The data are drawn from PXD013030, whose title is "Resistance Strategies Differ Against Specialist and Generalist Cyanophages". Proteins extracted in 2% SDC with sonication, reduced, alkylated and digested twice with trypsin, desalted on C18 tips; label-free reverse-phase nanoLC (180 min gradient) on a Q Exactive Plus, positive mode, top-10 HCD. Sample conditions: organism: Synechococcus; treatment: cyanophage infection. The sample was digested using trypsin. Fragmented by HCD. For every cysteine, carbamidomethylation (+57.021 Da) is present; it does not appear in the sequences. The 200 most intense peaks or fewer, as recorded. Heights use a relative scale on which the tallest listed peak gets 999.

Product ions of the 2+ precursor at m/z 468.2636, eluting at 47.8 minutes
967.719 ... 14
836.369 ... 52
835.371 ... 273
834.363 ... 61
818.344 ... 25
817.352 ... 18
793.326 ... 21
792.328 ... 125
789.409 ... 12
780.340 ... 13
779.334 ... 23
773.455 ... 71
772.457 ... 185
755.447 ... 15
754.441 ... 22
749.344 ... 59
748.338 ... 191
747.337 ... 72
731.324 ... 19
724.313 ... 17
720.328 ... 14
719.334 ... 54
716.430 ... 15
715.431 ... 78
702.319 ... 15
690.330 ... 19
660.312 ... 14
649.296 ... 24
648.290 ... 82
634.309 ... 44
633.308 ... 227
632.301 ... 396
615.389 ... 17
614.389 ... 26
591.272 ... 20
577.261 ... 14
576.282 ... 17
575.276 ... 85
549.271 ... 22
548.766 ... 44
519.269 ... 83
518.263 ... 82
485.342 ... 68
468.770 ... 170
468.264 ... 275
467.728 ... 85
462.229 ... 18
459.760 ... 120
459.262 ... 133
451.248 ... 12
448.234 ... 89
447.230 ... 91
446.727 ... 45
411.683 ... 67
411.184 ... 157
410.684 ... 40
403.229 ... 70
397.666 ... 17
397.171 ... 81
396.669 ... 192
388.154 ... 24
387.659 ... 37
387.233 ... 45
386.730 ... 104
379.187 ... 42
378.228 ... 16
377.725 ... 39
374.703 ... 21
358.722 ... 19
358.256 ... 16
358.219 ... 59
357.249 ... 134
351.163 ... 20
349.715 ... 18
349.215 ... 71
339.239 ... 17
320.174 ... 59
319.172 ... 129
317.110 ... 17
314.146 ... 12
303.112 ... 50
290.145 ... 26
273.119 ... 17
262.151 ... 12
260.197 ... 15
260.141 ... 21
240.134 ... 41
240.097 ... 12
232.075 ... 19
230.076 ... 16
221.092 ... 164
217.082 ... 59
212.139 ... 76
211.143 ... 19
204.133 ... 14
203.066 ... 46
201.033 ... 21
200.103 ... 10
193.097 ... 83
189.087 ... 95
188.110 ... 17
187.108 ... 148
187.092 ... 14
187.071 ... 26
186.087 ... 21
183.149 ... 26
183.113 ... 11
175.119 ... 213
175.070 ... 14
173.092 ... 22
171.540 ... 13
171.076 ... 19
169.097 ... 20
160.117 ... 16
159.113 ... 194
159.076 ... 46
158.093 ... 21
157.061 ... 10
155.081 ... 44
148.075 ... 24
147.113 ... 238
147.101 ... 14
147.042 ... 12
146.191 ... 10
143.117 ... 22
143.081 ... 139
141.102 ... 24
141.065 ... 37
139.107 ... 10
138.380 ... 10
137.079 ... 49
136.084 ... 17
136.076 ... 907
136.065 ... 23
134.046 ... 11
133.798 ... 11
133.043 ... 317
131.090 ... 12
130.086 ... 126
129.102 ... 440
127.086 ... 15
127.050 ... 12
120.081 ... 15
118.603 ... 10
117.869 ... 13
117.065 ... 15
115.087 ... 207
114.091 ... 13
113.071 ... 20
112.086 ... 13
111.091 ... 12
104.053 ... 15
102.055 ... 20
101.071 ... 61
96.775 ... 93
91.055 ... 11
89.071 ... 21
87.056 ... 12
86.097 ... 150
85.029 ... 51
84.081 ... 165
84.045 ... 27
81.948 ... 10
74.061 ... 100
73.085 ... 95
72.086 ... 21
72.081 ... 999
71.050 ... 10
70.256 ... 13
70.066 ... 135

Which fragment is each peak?
immonium P at 70.066 | immonium T at 74.061 | immonium E-18 at 84.045 | immonium K-17 at 84.081 | immonium L/I at 86.097 | immonium E at 102.055 | y1-18 at 129.102 | y1-17 at 130.086 | y1-17 13C at 131.090 | immonium Y at 136.076 | immonium Y 13C at 137.079 | y1 at 147.113 | a2 at 193.097 | b2 at 221.092 | y2 at 260.197 | b5^2+ at 290.145 | y3-18 at 339.239 | y6-18^2+ at 349.215 | y6-18^2+ 13C at 349.715 | y3 at 357.249 | y6^2+ at 358.219 | y3 13C at 358.256 | y6^2+ 13C at 358.722 | y7-18^2+ at 377.725 | y7-18^2+ 13C at 378.228 | y7^2+ at 386.730 | y7^2+ 13C at 387.233 | precursor-18^2+ at 459.262 | precursor-18^2+ 13C at 459.760 | precursor^2+ at 468.264 | precursor^2+ 13C at 468.770 | y4 at 485.342 | y5 at 614.389 | y5 13C at 615.389 | y6 at 715.431 | y6 13C at 716.430 | y7-18 at 754.441 | y7-18 13C at 755.447 | y7 at 772.457 | y7 13C at 773.455 | b7 at 789.409

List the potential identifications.
YGTEKPLK 0.99

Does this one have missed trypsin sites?
Zero.

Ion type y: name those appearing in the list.
y1, y2, y3, y4, y5, y6 and y7.